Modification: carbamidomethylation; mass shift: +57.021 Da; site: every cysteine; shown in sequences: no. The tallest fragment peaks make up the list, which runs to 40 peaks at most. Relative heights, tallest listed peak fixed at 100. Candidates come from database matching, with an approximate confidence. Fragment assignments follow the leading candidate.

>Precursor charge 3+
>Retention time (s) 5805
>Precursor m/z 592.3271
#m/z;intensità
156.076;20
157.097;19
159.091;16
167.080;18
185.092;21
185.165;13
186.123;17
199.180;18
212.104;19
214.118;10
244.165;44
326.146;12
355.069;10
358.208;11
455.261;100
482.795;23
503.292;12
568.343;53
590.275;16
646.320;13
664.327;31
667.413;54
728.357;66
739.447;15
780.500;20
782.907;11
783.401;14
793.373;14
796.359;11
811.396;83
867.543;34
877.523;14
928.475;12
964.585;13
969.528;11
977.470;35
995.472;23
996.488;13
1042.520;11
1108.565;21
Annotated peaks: 157.097 [internal PS-CO] | 167.080 [internal PS-H2O] | 185.092 [internal PS] | 186.123 [b2] | 212.104 [internal PN] | 244.165 [y2] | 358.208 [y3] | 455.261 [y4] | 482.795 [y9++] | 568.343 [y5] | 646.320 [b6-H2O] | 664.327 [b6] | 667.413 [y6] | 780.500 [y7] | 783.401 [a7] | 811.396 [b7] | 964.585 [y9] | 977.470 [b9-H2O] | 995.472 [b9] | 1108.565 [b10]
Call: KGIDYSFPSLVLPNPK (confidence 0.99)
Backbone bonds with an ion: 9 of 15; From protein: MKI67 FHA domain-interacting nucleolar phosphoprotein (Nifk, G3H134); Position in protein: 179-194; Order taken from the database: K1-G2, I3-S6, P8-S9, P15-K16

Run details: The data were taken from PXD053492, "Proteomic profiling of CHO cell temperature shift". Sample source (organism): Cricetulus griseus. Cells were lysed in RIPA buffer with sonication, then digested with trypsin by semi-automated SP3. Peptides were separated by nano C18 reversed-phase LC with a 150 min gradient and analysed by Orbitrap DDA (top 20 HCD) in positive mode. Recorded for this sample: strain: CHO-K1 (monoclonal antibody producing); material: cells; medium: SFM-II; treatment: temperature shift to 31 °C. Digestion was done with trypsin. The peptide ions were fragmented by HCD; the mass spectrometer was Orbitrap Eclipse.